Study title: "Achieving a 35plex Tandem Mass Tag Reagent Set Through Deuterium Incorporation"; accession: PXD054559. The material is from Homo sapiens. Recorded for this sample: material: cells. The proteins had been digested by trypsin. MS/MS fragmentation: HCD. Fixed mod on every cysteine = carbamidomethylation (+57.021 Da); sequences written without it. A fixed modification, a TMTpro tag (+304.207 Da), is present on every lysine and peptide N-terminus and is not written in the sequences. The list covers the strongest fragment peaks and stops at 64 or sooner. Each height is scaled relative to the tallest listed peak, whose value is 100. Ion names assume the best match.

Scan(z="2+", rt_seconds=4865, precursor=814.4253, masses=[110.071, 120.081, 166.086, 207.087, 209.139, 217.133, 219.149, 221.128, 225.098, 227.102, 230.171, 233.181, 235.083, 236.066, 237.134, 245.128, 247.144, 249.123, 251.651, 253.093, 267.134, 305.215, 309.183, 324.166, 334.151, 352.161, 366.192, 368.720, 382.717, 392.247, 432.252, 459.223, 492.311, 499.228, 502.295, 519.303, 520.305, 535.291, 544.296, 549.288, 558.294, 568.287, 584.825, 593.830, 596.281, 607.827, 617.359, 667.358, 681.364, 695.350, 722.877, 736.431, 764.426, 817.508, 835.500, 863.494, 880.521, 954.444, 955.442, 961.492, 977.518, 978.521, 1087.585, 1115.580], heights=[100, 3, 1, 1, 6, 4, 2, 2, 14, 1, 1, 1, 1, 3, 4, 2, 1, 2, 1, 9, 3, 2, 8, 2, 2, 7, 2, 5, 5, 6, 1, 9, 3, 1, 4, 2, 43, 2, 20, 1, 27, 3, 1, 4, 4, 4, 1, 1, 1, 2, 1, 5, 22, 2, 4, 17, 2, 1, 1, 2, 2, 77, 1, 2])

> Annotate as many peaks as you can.
166.086 [y1 +F] | 267.134 [y2 +T] | 392.247 [b1 +S] | 520.305 [b2 +Q] | 617.359 [b3 +P] | 764.426 [b4 +F] | 863.494 [b5 +V] | 978.521 [b6 +D] | 1115.580 [b7 +H] | 558.294 [b7++] | 607.827 [b8++ +V] | 681.364 [b9++ +F] | 249.123 [y2-H2O] | 502.295 [b2-H2O] | 961.492 [b6-NH3] | 549.288 [b7-H2O++] | 722.877 [b10-H2O++] | 492.311 [a2] | 736.431 [a4] | 835.500 [a5] | 1087.585 [a7] | 209.139 [internal-HV-CO] | 217.133 [internal-PF-CO] | 219.149 [internal-FV-CO] | 225.098 [internal-DH-CO] | 237.134 [internal-HV] | 245.128 [internal-PF] | 247.144 [internal-FV] | 253.093 [internal-DH] | 352.161 [internal-VDH] | 459.223 [internal-PFVD] | 499.228 [internal-FVDH] | 596.281 [internal-PFVDH] | 695.350 [internal-PFVDHV] | 110.071 [H immonium] | 120.081 [F immonium] | 305.215 [whole tag]

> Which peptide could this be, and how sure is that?
SQPFVDHVFTF 0.99